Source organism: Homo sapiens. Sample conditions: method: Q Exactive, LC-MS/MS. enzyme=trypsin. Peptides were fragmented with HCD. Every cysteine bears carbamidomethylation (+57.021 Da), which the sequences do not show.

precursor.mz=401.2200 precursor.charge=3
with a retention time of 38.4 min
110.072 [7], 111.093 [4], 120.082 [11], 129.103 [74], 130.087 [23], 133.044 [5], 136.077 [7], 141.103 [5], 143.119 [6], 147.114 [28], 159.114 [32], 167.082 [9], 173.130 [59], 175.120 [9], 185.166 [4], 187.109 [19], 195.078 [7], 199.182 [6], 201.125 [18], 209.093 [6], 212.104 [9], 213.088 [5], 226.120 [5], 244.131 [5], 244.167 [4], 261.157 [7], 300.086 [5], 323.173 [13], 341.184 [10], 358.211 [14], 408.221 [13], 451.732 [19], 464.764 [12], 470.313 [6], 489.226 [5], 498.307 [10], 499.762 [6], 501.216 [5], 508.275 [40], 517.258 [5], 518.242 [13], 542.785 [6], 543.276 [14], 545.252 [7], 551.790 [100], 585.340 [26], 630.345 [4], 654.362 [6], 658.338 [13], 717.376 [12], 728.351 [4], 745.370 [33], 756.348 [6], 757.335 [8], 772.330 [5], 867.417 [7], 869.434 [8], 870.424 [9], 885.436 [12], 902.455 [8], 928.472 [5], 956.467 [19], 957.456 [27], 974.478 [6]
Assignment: VSLLRDCPNK
Estimated confidence: 0.99
Next best: none close
Chemical formula: C50H88N16O16S
Error: +8.0 ppm
Share of listed intensity explained: 61%
Bonds covered: 7 of 9
Protein match: Xanthine dehydrogenase/oxidase (XDH, P47989)
Residues the ladder does not order: L4-D6
Peak annotations: 129.103: y1-H2O, 130.087: y1-NH3, 133.044: imm. C(cam), 147.114: y1, 159.114: a2, 173.130: internal SL-CO, 187.109: b2, 201.125: internal SL, 212.104: internal PN, 244.131: y2-NH3, 261.157: y2, 341.184: y3-NH3, 358.211: y3, 451.732: y7++, 470.313: internal SLLR, 498.307: internal LLRD, 499.762: y8-NH3++, 501.216: y4-NH3, 508.275: y8++, 518.242: y4, 542.785: y9-H2O++, 543.276: y9-NH3++, 545.252: internal LRDC, 551.790: y9++, 885.436: y7-NH3, 902.455: y7